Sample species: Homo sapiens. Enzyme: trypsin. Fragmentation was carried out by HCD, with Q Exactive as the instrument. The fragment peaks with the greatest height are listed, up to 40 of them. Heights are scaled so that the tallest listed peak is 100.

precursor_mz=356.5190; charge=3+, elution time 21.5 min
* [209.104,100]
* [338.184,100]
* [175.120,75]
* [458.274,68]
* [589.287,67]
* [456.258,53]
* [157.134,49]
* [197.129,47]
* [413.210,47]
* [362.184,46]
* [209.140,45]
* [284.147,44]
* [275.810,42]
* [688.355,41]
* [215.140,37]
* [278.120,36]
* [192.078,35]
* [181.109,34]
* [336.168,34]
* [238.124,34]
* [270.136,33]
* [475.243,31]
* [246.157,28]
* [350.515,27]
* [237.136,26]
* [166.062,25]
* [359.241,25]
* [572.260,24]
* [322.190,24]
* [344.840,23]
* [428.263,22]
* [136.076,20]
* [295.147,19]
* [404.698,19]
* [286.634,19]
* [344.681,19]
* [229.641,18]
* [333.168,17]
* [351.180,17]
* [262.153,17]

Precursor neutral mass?
It comes to 1066.535 Da, via (m/z − 1.00728) × 3.

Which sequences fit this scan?
ELHVNHYR
ID confidence: 99%
Other possibilities: none close

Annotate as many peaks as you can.
338.184 -> y2, 175.120 -> y1, 589.287 -> y4, 413.210 -> y6^2, 362.184 -> b3-H2O, 209.140 -> internal HV-CO, 275.810 -> y6^3, 688.355 -> y5, 215.140 -> a2, 336.168 -> y5-NH3^2, 238.124 -> y3^2, 475.243 -> y3, 350.515 -> prec-H2O^3, 237.136 -> internal HV, 572.260 -> y4-NH3, 136.076 -> Imm-Y, 295.147 -> y4^2, 404.698 -> y6-NH3^2, 286.634 -> y4-NH3^2, 344.681 -> y5^2, 351.180 -> internal HVN